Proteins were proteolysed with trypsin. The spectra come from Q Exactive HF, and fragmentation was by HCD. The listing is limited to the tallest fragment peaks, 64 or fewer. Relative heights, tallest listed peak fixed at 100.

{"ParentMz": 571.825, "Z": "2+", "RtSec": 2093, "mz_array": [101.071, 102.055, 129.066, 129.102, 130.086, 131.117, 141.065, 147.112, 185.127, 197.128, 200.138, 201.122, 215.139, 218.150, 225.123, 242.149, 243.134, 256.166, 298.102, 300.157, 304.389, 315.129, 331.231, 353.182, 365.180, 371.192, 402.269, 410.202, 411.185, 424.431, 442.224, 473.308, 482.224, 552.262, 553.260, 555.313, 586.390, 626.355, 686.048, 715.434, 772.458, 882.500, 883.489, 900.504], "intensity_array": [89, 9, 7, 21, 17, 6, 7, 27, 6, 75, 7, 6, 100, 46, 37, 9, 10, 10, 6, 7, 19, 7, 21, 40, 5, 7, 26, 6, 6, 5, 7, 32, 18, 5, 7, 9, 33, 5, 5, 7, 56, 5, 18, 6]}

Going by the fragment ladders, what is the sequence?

For precursor m/z 571.825 and charge 2+: neutral mass 1141.635 Da.

Beginning at water plus a proton (19.018), read the y ions from the C-terminus:
y1 147.112: +128.094 = K
y2 218.150: +71.038 = A
y3 331.231: +113.081 = L/I
y4 402.269: +71.038 = A
y5 473.308: +71.039 = A
y6 586.390: +113.082 = L/I
y7 715.434: +129.044 = E
y8 772.458: +57.024 = G
y9 900.504: +128.046 = Q
Between the last y ion and the whole peptide (MH+): 242.14 = possibly E + L/I, or K + N

b series, reading in from the N-terminus, initial value a proton (1.007):
b2 243.134: +242.127 = possibly E + L/I, or K + N
b3 371.192: +128.058 = Q

Sequence with mass gaps: [gap 242.127]QGELAALAK. I and L are not distinguished.

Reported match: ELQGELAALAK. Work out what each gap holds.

EL accounts for the 242.127 gap (calc. 242.127).
The peptide's calculated mass is 1141.634 Da.

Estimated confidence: secure
Annotated peaks: a2 at 215.139, immonium Q at 101.071, y8 at 772.458, y2 at 218.150, b3-H2O at 353.182, b2-H2O at 225.123, y6 at 586.390, y5 at 473.308, y1 at 147.112, y4 at 402.269, y3 at 331.231, y1-H2O at 129.102, y9-NH3 at 883.489, y1-NH3 at 130.086, int. LAA at 256.166, b2 at 243.134, a1 at 102.055, int. LQ at 242.149, y7 at 715.434, b3 at 371.192, int. QGE at 315.129, int. GEL at 300.157, y2-H2O at 200.138, y9 at 900.504, b4-H2O at 410.202, int. LA at 185.127, y2-NH3 at 201.122, b4-NH3 at 411.185, y9-H2O at 882.500